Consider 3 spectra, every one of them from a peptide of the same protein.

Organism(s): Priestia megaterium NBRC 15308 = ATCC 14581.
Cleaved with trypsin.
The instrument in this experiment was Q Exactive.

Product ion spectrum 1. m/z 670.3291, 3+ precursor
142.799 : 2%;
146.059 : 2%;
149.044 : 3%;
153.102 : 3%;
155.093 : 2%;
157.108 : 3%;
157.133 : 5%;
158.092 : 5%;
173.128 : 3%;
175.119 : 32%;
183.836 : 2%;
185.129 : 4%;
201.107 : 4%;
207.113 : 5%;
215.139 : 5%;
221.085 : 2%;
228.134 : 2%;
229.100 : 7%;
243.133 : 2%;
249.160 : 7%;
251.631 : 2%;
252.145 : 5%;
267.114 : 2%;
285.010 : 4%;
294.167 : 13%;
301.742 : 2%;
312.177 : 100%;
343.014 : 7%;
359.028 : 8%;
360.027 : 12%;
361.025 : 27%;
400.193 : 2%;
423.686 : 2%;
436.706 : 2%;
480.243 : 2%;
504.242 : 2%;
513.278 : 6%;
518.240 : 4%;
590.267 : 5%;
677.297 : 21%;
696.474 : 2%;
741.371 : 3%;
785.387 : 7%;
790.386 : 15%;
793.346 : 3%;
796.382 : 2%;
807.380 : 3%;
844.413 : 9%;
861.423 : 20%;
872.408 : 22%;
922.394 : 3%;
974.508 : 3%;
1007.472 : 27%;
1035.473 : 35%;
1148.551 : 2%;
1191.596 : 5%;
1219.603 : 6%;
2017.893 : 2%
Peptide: IENRPMMYIALSYDHR
Reliability: firm, 99%
Assigned peaks:
157.108	y1-H2O
157.133	int. IA-CO
158.092	y1-NH3
175.119	y1
185.129	int. IA
201.107	int. PM-CO
215.139	a2
229.100	int. PM
243.133	b2
294.167	y2-H2O
312.177	y2
400.193	int. ENR
436.706	b7++
513.278	b4
518.240	b8++
590.267	y4
677.297	y5
741.371	b6
790.386	y6
844.413	a7
861.423	y7
872.408	b7
974.508	y8
1007.472	a8
1035.473	b8
1148.551	b9
1191.596	a10
1219.603	b10

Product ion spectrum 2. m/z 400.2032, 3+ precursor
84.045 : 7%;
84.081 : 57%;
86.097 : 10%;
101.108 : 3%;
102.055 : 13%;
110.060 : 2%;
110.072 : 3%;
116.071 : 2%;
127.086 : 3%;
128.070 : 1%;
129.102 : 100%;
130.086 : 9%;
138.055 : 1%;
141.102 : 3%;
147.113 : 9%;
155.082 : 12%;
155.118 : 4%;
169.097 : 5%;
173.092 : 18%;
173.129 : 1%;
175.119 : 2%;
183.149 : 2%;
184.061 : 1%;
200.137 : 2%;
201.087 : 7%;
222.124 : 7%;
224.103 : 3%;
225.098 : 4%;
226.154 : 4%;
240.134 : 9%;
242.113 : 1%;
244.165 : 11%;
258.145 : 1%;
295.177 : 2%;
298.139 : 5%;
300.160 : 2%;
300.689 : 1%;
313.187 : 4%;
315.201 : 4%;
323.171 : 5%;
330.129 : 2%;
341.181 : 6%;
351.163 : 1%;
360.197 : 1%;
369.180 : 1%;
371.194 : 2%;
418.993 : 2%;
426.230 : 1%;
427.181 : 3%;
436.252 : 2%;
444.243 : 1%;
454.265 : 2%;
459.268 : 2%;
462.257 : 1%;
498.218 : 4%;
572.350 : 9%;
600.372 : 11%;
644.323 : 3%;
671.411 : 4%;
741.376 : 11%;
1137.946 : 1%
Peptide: AEEKPAEEAPK
Reliability: firm, 99%
Assigned peaks:
84.045	imm(E-H2O)
84.081	imm(K-NH3)
101.108	imm(K)
102.055	imm(E)
129.102	y1-H2O
130.086	y1-NH3
147.113	y1
173.092	a2
201.087	b2
226.154	y2-H2O
244.165	y2
315.201	y3
330.129	b3
369.180	b7-H2O++
371.194	y7++
426.230	y4-H2O
444.243	y4
644.323	y6
741.376	y7

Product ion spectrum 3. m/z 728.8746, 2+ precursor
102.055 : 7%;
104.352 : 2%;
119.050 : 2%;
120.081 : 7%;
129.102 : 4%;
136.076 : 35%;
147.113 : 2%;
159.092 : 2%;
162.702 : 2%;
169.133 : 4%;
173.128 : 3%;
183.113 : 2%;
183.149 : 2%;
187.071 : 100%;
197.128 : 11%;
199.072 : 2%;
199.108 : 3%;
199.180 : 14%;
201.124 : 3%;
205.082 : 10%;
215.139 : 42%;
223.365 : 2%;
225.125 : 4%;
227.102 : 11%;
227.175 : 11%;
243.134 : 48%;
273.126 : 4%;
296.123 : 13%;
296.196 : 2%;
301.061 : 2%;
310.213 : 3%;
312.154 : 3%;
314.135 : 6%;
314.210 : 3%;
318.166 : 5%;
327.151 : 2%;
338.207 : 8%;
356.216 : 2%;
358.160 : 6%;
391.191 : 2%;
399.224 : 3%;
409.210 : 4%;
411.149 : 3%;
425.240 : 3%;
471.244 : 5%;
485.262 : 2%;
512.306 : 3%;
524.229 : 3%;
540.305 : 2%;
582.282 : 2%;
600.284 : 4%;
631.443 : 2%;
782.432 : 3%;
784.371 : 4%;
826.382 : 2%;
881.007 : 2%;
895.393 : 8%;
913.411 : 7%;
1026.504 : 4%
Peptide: ELLEDPESLLLEG
Reliability: firm, 99%
Assigned peaks:
102.055	a1
173.128	int. SL-CO
183.113	int. SL-H2O
187.071	y2-H2O
199.108	int. PE-CO
199.180	int. LL-CO
201.124	int. SL
205.082	y2
215.139	a2
225.125	b2-H2O
227.102	int. PE
227.175	int. LL
243.134	b2
296.123	int. PES-H2O
314.135	int. PES
318.166	y3
338.207	b3-H2O
356.216	b3
358.160	int. LED
471.244	int. LLED
485.262	b4
540.305	int. PESLL
582.282	b5-H2O
600.284	b5
826.382	b7
895.393	b8-H2O
913.411	b8
1026.504	b9

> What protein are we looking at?
Dihydrolipoyllysine-residue succinyltransferase component of 2-oxoglutarate dehydrogenase complex (sucB, A0A0B6AH74).

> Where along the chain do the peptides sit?
AEEKPAEEAPK (89-99), IENRPMMYIALSYDHR (388-403), ELLEDPESLLLEG (419-431).

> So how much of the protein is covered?
9% of the protein: 40 of 431 residues.